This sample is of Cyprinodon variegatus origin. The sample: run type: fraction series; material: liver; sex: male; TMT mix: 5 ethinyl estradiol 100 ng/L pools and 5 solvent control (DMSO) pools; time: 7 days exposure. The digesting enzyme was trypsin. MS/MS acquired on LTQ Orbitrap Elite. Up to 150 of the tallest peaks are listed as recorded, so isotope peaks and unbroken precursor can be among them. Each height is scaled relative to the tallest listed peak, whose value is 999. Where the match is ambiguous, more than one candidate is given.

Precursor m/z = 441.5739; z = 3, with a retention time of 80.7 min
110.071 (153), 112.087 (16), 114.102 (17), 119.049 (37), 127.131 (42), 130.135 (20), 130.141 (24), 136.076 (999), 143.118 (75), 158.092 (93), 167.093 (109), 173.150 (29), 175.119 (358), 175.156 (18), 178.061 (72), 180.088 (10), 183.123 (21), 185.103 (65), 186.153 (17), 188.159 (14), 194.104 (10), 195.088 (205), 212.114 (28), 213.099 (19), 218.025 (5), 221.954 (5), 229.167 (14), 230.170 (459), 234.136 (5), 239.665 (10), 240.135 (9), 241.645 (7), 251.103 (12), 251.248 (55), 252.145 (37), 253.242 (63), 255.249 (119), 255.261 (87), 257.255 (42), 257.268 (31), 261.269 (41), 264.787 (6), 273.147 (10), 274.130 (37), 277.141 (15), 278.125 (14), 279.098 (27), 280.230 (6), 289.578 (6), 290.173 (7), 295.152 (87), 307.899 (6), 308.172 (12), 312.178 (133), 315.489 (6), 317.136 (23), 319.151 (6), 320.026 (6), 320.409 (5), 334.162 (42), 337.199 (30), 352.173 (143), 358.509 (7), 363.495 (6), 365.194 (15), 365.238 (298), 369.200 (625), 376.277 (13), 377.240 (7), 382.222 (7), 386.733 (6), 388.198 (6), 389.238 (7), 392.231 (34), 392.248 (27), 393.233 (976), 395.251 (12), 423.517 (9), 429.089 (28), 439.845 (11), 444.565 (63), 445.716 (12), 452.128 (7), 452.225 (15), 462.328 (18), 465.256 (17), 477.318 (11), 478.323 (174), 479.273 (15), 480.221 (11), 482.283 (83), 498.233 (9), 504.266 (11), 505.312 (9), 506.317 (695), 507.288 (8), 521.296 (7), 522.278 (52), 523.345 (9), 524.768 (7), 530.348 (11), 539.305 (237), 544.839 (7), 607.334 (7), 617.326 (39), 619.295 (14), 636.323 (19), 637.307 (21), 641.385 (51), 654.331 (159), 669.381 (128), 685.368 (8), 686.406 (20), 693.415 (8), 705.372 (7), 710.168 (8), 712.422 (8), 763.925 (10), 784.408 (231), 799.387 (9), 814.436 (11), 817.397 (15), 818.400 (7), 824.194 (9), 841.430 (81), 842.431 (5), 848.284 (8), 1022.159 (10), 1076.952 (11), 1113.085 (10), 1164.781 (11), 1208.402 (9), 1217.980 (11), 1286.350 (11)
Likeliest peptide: [TMT6plex]-YLYDGIGHR
Estimated confidence: 0.99
Modified residues: a TMT 6/10/11-plex tag on the N-terminus; Elemental formula: C58[13C]4H92N15[15N]O16; Mass error: +1.3 ppm; Share of listed intensity explained: 80%; From protein: Ependymin-like (A0A3Q2CNJ9); Organism: Cyprinodon variegatus; Measured neutral mass: 1321.700 Da
Ions assigned: 110.07 is immonium H, 112.09 is immonium R-NH3, 127.13 is reporter, 130.14 is reporter, 130.14 is reporter, 136.08 is immonium Y, 158.09 is y1-NH3, 167.09 is internal GH-CO, 175.12 is y1, 185.10 is y3++, 195.09 is internal GH, 230.17 is cleaved tag, 241.65 is y4++, 251.10 is internal YD-CO, 279.10 is internal YD, 295.15 is y2-NH3, 308.17 is internal IGH, 312.18 is y2, 352.17 is y3-NH3, 365.19 is internal GIGH, 365.24 is a1, 369.20 is y3, 393.23 is b1, 465.26 is y4-NH3, 478.32 is a2, 482.28 is y4, 506.32 is b2, 522.28 is y5-NH3, 539.31 is y5, 636.32 is y6-H2O, 637.31 is y6-NH3, 641.39 is a3, 654.33 is y6, 669.38 is b3, 784.41 is b4, 799.39 is y7-H2O, 817.40 is y7, 818.40 is y7 isotope, 841.43 is b5, 842.43 is b5 isotope